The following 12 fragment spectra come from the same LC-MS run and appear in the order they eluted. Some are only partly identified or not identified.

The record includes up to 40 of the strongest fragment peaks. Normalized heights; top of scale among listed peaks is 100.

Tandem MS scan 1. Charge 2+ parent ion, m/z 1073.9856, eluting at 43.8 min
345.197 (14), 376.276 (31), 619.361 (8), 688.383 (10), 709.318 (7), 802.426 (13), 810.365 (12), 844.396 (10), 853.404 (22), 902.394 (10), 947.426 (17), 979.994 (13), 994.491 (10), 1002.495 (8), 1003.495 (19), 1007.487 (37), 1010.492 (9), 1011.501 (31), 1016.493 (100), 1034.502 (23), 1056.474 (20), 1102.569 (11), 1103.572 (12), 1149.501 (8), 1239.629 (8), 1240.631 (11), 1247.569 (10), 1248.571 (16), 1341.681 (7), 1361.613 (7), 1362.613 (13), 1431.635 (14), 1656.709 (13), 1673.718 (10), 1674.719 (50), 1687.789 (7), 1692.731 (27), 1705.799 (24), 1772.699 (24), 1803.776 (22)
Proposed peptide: (+229.16)-N(+0.98)GC(+57.02)FTHSNVNS(+79.97)QDK(+229.16)
Reliability: 90%
Next best: none
Modified residues: a TMT 6/10/11-plex tag on the N-terminus, deamidation on N1, carbamidomethylation on C3, phosphorylation on S11 and a TMT 6/10/11-plex tag on K14; Formula: C80[13C]8H138N23[15N]2O33PS; Species: Plasmodium falciparum; Precursor neutral mass: 2145.957 Da; Stretches of unproven order: G2-F4, S7-V9, Q12-D13
Assigned peaks: 376.276 -> y1 | 619.361 -> y3 | 345.197 -> b1 | 709.318 -> b4 | 810.365 -> b5 | 947.426 -> b6 | 1247.569 -> b9 | 1361.613 -> b10 | 688.383 -> y4-98 | 802.426 -> y5-98 | 1102.569 -> y8-98 | 1239.629 -> y9-98 | 1673.718 -> b13-98 | 1103.572 -> y8-98+i | 1240.631 -> y9-98+i

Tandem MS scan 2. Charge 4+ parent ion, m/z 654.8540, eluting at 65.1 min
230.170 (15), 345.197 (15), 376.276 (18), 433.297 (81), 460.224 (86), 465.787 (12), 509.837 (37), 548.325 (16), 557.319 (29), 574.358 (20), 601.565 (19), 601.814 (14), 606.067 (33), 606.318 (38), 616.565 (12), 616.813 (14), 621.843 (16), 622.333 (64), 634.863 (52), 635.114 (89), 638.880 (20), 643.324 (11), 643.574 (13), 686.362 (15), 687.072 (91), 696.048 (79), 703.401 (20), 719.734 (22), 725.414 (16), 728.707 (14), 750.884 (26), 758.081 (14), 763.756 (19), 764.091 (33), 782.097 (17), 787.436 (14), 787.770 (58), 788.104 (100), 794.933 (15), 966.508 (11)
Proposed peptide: (+229.16)-DDIK(+229.16)GGS(+79.97)EEEIK(+229.16)N(+0.98)GK(+229.16)
Reliability: 90%
Next best: none
Modified residues: a TMT 6/10/11-plex tag on the N-terminus, a TMT 6/10/11-plex tag on K4, phosphorylation on S7, a TMT 6/10/11-plex tag on K12, deamidation on N13 and a TMT 6/10/11-plex tag on K15; Formula: C98[13C]16H191N22[15N]4O40P; Species: Plasmodium falciparum; Precursor neutral mass: 2615.387 Da; Stretches of unproven order: I3-K4, G5-S7, I11-K12
Assigned peaks: 376.276 -> y1 | 433.297 -> y2 | 548.325 -> y3 | 509.837 -> y5(2+) | 574.358 -> y6(2+) | 638.880 -> y7(2+) | 703.401 -> y8(2+) | 719.734 -> y13(3+) | 758.081 -> y14(3+) | 345.197 -> b1 | 460.224 -> b2 | 465.787 -> b4(2+) | 728.707 -> b13(3+) | 794.933 -> y11-98(2+) | 557.319 -> b7-98(2+) | 621.843 -> b8-98(2+) | 686.362 -> b9-98(2+) | 750.884 -> b10-98(2+) | 230.170 -> intact tag

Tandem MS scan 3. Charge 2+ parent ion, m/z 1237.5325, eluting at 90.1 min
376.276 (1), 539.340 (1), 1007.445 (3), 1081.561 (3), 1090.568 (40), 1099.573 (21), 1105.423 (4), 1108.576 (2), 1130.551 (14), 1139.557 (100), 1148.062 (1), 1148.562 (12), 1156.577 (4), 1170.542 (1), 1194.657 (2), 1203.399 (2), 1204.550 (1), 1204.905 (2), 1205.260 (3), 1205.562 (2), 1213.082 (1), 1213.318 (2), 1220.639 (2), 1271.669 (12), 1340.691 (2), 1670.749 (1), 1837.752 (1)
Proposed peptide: (+229.16)-EYYNK(+229.16)DS(+79.97)S(+79.97)YS(+79.97)YK(+229.16)
Reliability: 75%
Next best: (+229.16)-EYYNK(+229.16)DS(+79.97)SY(+79.97)S(+79.97)YK(+229.16) 10%; (+229.16)-EYYNK(+229.16)DSS(+79.97)Y(+79.97)S(+79.97)YK(+229.16) 5%
The fragments leave the site open.
Species: Plasmodium falciparum; Precursor neutral mass: 2473.050 Da
Assigned peaks (top candidate): 376.276 -> y1 | 539.340 -> y2 | 1203.399 -> y6 | 1271.669 -> b6 | 1105.423 -> y6-98 | 1340.691 -> b7-98 | 1670.749 -> b9-98 | 1837.752 -> b10-98

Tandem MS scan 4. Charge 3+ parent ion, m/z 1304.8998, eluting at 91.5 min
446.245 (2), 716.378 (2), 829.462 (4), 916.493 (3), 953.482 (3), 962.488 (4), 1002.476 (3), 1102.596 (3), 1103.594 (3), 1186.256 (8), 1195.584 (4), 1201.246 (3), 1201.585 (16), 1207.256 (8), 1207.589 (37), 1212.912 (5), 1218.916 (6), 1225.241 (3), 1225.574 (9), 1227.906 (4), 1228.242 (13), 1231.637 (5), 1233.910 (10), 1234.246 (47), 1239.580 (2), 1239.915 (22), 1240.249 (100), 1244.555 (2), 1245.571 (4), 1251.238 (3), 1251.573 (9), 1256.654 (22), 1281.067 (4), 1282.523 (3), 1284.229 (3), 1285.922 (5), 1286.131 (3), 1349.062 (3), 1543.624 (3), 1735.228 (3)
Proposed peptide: unidentified
Precursor neutral mass: 3911.678 Da

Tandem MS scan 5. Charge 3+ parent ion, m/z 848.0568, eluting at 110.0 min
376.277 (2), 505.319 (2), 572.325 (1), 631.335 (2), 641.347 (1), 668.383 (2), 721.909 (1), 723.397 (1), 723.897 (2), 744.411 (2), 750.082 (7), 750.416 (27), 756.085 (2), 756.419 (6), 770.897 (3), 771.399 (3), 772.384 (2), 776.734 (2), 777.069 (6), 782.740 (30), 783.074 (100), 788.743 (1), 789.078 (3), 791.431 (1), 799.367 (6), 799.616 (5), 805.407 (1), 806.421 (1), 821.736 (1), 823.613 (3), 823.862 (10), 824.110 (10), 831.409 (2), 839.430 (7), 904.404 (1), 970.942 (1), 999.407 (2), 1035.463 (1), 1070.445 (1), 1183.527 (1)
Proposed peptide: (+229.16)-NVES(+79.97)MEALK(+229.16)S(+79.97)S(+79.97)YEK(+229.16)
Reliability: 85%
Next best: none
Modified residues: a TMT 6/10/11-plex tag on the N-terminus, phosphorylation on S4, a TMT 6/10/11-plex tag on K9, phosphorylation on S10, phosphorylation on S11 and a TMT 6/10/11-plex tag on K14; Formula: C92[13C]12H174N20[15N]3O41P3S; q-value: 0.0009; Species: Plasmodium falciparum; Precursor neutral mass: 2541.149 Da; Stretches of unproven order: N1-E3, S4-E6
Assigned peaks: 376.277 -> y1 | 505.319 -> y2 | 668.383 -> y3 | 772.384 -> y8(2+) | 572.325 -> b3 | 999.407 -> b6 | 1070.445 -> b7 | 1183.527 -> b8 | 770.897 -> b9(2+) | 904.404 -> y5-98 | 631.335 -> y6-98(2+) | 723.397 -> y8-98(2+) | 641.347 -> b4-98 | 721.909 -> b9-98(2+) | 805.407 -> b10-98(2+) | 723.897 -> y8-98(2+)+i | 771.399 -> b9(2+)+i

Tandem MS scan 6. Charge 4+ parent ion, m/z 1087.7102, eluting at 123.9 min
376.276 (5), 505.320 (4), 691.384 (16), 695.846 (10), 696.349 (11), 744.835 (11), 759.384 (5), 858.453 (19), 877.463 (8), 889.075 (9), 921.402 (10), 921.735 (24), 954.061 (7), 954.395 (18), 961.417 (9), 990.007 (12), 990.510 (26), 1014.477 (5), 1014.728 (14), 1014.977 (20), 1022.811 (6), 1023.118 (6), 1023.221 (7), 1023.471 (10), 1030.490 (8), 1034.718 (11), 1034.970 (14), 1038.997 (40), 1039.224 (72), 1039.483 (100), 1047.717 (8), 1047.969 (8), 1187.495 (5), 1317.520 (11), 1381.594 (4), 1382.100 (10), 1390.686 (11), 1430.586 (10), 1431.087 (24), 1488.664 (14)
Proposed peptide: (+229.16)-M(+15.99)DEPQDYGK(+229.16)S(+79.97)NS(+79.97)RNDEMLDPEAS(+79.97)FWGEEK(+229.16)
Reliability: 40%
Next best: (+229.16)-M(+15.99)DEPQDY(+79.97)GK(+229.16)SNS(+79.97)RNDEMLDPEAS(+79.97)FWGEEK(+229.16) 5%; (+229.16)-M(+15.99)DEPQDY(+79.97)GK(+229.16)S(+79.97)NSRNDEMLDPEAS(+79.97)FWGEEK(+229.16) 5%
The fragments leave the site open.
Precursor neutral mass: 4346.812 Da
Assigned peaks (top candidate): 376.276 -> y1 | 505.320 -> y2 | 691.384 -> y4 | 877.463 -> y5 | 1488.664 -> y10 | 744.835 -> y10(2+) | 961.417 -> b6 | 1430.586 -> b19(2+) | 954.061 -> b19(3+) | 1390.686 -> y10-98 | 695.846 -> y10-98(2+) | 1381.594 -> b19-98(2+) | 696.349 -> y10-98(2+)+i | 954.395 -> b19(3+)+i | 1382.100 -> b19-98(2+)+i | 1431.087 -> b19(2+)+i

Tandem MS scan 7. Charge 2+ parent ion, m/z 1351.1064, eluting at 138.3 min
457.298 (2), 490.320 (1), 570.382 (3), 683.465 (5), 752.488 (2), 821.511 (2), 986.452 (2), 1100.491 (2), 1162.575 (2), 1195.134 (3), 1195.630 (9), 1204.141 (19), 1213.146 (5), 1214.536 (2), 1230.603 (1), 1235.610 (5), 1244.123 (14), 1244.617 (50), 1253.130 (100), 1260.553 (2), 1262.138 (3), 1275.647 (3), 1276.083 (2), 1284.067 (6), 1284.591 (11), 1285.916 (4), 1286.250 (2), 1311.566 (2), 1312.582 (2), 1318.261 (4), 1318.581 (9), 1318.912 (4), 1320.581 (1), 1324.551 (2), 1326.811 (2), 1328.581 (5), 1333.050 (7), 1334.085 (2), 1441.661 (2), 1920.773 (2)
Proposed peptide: (+229.16)-NILLS(+79.97)S(+79.97)NEINNNSNNT(+79.97)NK(+229.16)
Reliability: 50%
Next best: (+229.16)-NILLS(+79.97)S(+79.97)NEINNNS(+79.97)NNTNK(+229.16) 35%
The fragments leave the site open.
Species: Plasmodium falciparum; Precursor neutral mass: 2700.198 Da
Assigned peaks (top candidate): 490.320 -> y2 | 986.452 -> y6 | 1100.491 -> y7 | 1214.536 -> y8 | 1328.581 -> y9 | 1441.661 -> y10 | 457.298 -> b2 | 570.382 -> b3 | 683.465 -> b4 | 1260.553 -> b8 | 1230.603 -> y9-98 | 1920.773 -> y14-98 | 752.488 -> b5-98 | 1162.575 -> b8-98 | 1275.647 -> b9-98

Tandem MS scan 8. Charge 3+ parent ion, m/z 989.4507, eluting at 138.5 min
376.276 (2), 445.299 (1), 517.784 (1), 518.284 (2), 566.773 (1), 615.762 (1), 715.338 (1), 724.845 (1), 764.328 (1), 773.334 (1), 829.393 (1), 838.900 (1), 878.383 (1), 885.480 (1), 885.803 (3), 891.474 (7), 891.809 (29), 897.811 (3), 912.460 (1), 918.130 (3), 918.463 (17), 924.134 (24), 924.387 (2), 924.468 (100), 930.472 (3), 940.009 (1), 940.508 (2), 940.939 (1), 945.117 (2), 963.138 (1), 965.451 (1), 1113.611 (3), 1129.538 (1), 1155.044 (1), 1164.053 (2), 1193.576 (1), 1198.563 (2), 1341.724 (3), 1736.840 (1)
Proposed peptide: (+229.16)-NINLSNIDLDS(+79.97)IDNS(+79.97)RYSS(+79.97)K(+229.16)
Reliability: 45%
Next best: (+229.16)-NINLSNIDLDS(+79.97)IDNSRYS(+79.97)S(+79.97)K(+229.16) 25%; (+229.16)-NINLSNIDLDS(+79.97)IDNS(+79.97)RYS(+79.97)SK(+229.16) 15%
The fragments leave the site open.
Precursor neutral mass: 2965.330 Da
Assigned peaks (top candidate): 376.276 -> y1 | 615.762 -> y7(2+) | 1113.611 -> b8 | 1341.724 -> b10 | 1736.840 -> b13 | 445.299 -> y2-98 | 566.773 -> y7-98(2+) | 764.328 -> y10-98(2+) | 878.383 -> y12-98(2+)

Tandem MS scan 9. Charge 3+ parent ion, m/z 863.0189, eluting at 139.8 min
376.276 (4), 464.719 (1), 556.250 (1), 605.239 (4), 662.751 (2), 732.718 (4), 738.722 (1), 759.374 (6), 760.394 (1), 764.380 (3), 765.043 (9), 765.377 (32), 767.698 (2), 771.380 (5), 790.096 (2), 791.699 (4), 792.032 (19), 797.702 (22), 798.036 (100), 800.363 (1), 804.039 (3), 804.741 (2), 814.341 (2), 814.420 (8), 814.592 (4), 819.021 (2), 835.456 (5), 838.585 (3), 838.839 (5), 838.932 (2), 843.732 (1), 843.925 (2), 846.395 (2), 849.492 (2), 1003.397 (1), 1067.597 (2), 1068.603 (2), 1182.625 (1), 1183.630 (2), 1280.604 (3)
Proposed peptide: (+229.16)-TIYT(+79.97)LYTDS(+79.97)NS(+79.97)RC(+57.02)S(+79.97)K(+229.16)
Reliability: 50%
Next best: (+229.16)-T(+79.97)IYTLYTDS(+79.97)NS(+79.97)RC(+57.02)S(+79.97)K(+229.16) 25%; (+229.16)-TIYTLYT(+79.97)DS(+79.97)NS(+79.97)RC(+57.02)S(+79.97)K(+229.16) 15%
The fragments leave the site open.
Species: Plasmodium falciparum; Precursor neutral mass: 2586.035 Da
Assigned peaks (top candidate): 376.276 -> y1 | 1280.604 -> b8 | 464.719 -> y5-98(2+) | 605.239 -> y7-98(2+) | 662.751 -> y8-98(2+) | 1067.597 -> b7-98 | 1182.625 -> b8-98 | 1068.603 -> b7-98+i | 1183.630 -> b8-98+i

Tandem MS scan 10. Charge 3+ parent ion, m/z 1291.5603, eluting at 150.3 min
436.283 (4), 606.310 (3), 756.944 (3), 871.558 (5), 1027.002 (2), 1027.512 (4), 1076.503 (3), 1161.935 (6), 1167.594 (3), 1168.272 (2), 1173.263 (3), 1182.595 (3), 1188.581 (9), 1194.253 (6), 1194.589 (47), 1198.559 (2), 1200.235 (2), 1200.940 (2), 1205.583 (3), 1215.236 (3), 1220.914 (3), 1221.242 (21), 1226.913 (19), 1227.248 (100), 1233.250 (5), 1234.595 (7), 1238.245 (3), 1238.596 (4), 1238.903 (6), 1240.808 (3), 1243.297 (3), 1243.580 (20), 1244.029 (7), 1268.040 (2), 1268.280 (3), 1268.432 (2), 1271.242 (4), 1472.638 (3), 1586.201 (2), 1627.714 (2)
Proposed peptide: (+229.16)-NFDNLS(+79.97)NS(+79.97)NS(+79.97)QITEM(+15.99)T(+79.97)NEQGVIPLREK(+229.16)
Reliability: 15%
Next best: (+229.16)-NFDNLS(+79.97)NS(+79.97)NS(+79.97)QIT(+79.97)EM(+15.99)TNEQGVIPLREK(+229.16) 15%; (+229.16)-NFDNLS(+79.97)NSNS(+79.97)QIT(+79.97)EM(+15.99)T(+79.97)NEQGVIPLREK(+229.16) 10%; (+229.16)-NFDNLS(+79.97)NS(+79.97)NSQIT(+79.97)EM(+15.99)T(+79.97)NEQGVIPLREK(+229.16) 10%
The fragments leave the site open.
Precursor neutral mass: 3871.659 Da
Assigned peaks (top candidate): 871.558 -> y5 | 436.283 -> y5(2+) | 606.310 -> b3 | 1027.002 -> y15-17(2+) | 1027.512 -> y15-17(2+)+i

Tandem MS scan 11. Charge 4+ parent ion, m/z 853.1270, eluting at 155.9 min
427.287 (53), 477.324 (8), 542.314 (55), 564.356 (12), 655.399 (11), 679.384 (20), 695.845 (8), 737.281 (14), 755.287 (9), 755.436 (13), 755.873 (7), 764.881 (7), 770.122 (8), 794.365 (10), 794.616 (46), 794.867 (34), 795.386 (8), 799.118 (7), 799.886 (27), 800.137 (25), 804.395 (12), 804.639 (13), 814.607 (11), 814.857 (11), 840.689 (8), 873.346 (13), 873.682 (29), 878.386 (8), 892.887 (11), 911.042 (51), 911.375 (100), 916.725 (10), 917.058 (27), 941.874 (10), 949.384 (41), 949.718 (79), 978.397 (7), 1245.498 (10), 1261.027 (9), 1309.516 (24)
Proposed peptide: (+229.16)-LLY(+79.97)S(+79.97)IS(+79.97)LESYDEPEHNEELDSK(+229.16)T
Reliability: 10%
Next best: (+229.16)-LLY(+79.97)S(+79.97)ISLES(+79.97)YDEPEHNEELDSK(+229.16)T 10%; (+229.16)-LLY(+79.97)SIS(+79.97)LES(+79.97)YDEPEHNEELDSK(+229.16)T 5%
The fragments leave the site open.
Precursor neutral mass: 3408.479 Da
Assigned peaks (top candidate): 477.324 -> y2 | 564.356 -> y3 | 679.384 -> y4 | 1309.516 -> b18(2+) | 755.873 -> y11-17(2+)

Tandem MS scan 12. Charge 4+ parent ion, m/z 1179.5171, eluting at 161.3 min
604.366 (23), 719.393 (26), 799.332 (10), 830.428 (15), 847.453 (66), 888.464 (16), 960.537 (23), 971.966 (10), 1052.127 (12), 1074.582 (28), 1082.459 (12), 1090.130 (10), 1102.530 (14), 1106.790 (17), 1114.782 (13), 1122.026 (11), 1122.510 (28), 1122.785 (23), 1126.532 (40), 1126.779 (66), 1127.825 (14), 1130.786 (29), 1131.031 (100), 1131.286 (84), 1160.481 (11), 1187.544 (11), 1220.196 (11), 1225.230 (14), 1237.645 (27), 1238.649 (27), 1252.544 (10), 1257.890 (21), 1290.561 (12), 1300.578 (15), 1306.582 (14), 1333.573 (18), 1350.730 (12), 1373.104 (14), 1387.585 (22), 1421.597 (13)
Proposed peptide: (+229.16)-S(+79.97)VMGDMNNLELNS(+79.97)LHRS(+79.97)ELYS(+79.97)PVNDIYNIQDNNK(+229.16)
Reliability: 80%
Next best: none
Precursor neutral mass: 4714.039 Da
Assigned peaks: 604.366 -> y3 | 719.393 -> y4 | 847.453 -> y5 | 960.537 -> y6 | 1074.582 -> y7 | 1237.645 -> y8 | 1350.730 -> y9 | 888.464 -> y13(2+) | 971.966 -> y14(2+) | 799.332 -> b5 | 830.428 -> y5-17 | 1421.597 -> b21-98(2+) | 1238.649 -> y8+i

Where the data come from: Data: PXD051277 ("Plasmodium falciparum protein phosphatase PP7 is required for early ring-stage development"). The analysed material came from Plasmodium falciparum 3D7. Experimental condition: strain: 3D7 DiCre PP7-HA:loxP; material: schizonts (saponin-lysed parasite pellet); medium: RPMI 1640 with Albumax II in human erythrocytes; extract: SMOAC phosphopeptide enrichment, basic reversed-phase fractionation; tmt channels: vehicle (DMSO) vs rapamycin-induced PP7 disruption, 5 each; fraction: fraction 4. Digest: trypsin. Acquired on Orbitrap Eclipse with CID.